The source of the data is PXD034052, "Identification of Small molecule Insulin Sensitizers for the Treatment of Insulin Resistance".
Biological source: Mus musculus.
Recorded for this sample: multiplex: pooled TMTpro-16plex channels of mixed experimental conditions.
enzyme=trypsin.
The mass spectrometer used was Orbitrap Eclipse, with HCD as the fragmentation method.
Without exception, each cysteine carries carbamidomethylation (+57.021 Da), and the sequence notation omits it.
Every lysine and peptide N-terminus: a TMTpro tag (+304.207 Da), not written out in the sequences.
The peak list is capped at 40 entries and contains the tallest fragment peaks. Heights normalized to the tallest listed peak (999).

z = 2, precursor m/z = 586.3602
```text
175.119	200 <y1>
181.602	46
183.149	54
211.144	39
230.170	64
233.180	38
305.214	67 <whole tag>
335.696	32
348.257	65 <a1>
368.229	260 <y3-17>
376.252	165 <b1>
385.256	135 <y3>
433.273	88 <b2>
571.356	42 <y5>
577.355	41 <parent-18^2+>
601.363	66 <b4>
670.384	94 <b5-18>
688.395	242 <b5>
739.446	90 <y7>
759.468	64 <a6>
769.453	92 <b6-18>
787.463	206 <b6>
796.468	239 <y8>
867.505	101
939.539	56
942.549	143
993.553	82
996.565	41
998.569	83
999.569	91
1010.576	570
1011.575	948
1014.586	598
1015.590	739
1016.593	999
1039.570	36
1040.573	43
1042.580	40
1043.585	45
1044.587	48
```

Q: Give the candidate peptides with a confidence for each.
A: {"AGPASVPLR": "near certain, 99%"}

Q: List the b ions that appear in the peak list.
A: b1, b2, b4, b5 and b6.

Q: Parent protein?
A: Protein disulfide-isomerase A3 (Pdia3, P27773), residues 132 to 140.

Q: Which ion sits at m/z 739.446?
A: m/z 739.446 is assigned as y7, that is, the last 7 residues (PASVPLR), charge 1+.